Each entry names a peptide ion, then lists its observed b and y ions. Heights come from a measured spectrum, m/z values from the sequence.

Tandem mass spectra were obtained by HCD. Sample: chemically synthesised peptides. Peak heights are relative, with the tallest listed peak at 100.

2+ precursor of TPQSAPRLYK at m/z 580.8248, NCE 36
834.483=100(y7+)  962.542=55(y8+)
530.301=51(y9++)  676.414=41(y5+)
747.451=26(y6+)  147.113=19(y1+)
199.108=13(b2+)  481.775=7(y8++)
1059.595=5(y9+)  310.176=5(y2+)
414.198=4(b4+)  327.166=3(b3+)
507.772=3(b9++)  423.260=2(y3+)
1014.537=2(b9+)  579.361=2(y4+)
369.698=2(b7++)  338.711=1(y5++)
851.473=1(b8+)  738.389=1(b7+)
417.745=1(y7++)  485.235=1(b5+)

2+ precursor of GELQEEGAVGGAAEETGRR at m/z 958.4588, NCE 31
865.427=100(y17++)  615.813=75(y13++)
680.334=53(y14++)  175.119=41(y1+)
489.289=31(y4+)  1003.492=19(y10+)
814.358=16(b8+)  808.885=15(y16++)
187.071=15(b2+)  1741.799=14(b18+)
618.332=14(y5+)  300.155=13(b3+)
744.856=11(y15++)  946.470=11(y9+)
551.784=11(y11++)  1230.619=10(y13+)
1102.560=9(y11+)  587.302=9(y12++)
428.214=8(b4+)  686.299=7(b6+)
1359.661=7(y14+)  747.374=6(y6+)
1298.586=6(b14+)

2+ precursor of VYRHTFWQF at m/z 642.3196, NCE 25
559.780=100(b8++)  990.494=39(b7+)
804.415=36(b6+)  495.751=19(b7++)
294.145=16(y2+)  480.224=14(y3+)
657.347=11(b5+)  166.086=10(y1+)
419.240=9(b3+)  402.711=5(b6++)
865.399=4(y6+)  1021.500=4(y7+)
1118.553=4(b8+)  263.139=4(b2+)
556.299=4(b4+)

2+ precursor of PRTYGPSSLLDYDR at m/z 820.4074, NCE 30
453.209=100(y3+)  1187.605=88(b11+)
175.119=79(y1+)  1465.696=43(b13+)
1386.654=20(y12+)  254.161=17(b2+)
1065.521=15(y9+)  1122.543=13(y10+)
733.352=8(b13++)  1072.579=8(b10+)
1285.606=8(y11+)  568.236=7(y4+)
575.294=4(b5+)  959.495=4(b9+)
518.272=3(b4+)  355.209=3(b3+)
594.306=2(b11++)

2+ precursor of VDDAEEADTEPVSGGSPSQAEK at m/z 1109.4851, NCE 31
1143.564=100(y12+)  659.336=34(y6+)
947.443=32(y10+)  860.411=20(y9+)
330.130=20(b3+)  1488.681=16(y15+)
1272.607=13(y13+)  1373.654=13(y14+)
1559.718=11(y16+)  530.209=8(b5+)
401.167=8(b4+)  730.289=8(b7+)
803.389=7(y8+)  746.368=6(y7+)
946.364=6(b9+)  347.193=6(y3+)
1688.761=6(y17+)  845.316=6(b8+)
1075.406=4(b10+)  1046.511=4(y11+)
475.251=3(y4+)  276.155=3(y2+)
215.103=3(b2+)  562.283=2(y5+)
147.113=2(y1+)  1172.459=1(b11+)
1817.804=1(y18+)

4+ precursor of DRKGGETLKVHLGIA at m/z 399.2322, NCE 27
464.597=100(b13+++)  696.391=31(b13++)
502.291=31(b14+++)  493.632=16(y14+++)
407.895=15(b11+++)  445.589=9(b12+++)
611.339=5(b11++)  372.685=4(b7++)
398.900=4(y12+++)  429.227=3(b8++)
667.881=3(b12++)  643.316=2(b6+)
322.162=2(b6++)  203.139=2(y2+)
857.448=1(b8+)  597.846=1(y12++)
400.230=1(b3+)  272.135=1(b2+)
744.363=1(b7+)  609.372=1(y6+)
514.273=1(b5+)

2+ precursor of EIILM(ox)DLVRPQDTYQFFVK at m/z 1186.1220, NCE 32
393.250=100(y3+)  246.181=81(y2+)
243.134=79(b2+)  540.318=74(y4+)
1099.618=69(b9+)  932.488=68(y7+)
356.218=68(b3+)  147.113=60(y1+)
820.943=36(y13++)  469.302=34(b4+)
1272.626=30(y10+)  916.467=19(b15++)
731.364=15(b6+)  668.377=13(y5+)
844.448=13(b7+)

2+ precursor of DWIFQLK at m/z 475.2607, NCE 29
648.408=100(y5+)  535.324=62(y4+)
302.114=58(b2+)  260.197=15(y2+)
388.255=8(y3+)  147.113=4(y1+)
415.198=4(b3+)  417.747=1(y6++)
324.708=1(y5++)  562.266=1(b4+)
834.487=1(y6+)

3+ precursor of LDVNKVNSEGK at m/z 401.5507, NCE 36
204.134=100(y2+)  633.320=86(y6+)
534.252=73(y5+)  420.209=41(y4+)
761.415=31(y7+)  147.113=29(y1+)
875.458=24(y8+)  229.118=23(b2+)
333.177=17(y3+)  438.233=12(y8++)
381.211=11(y7++)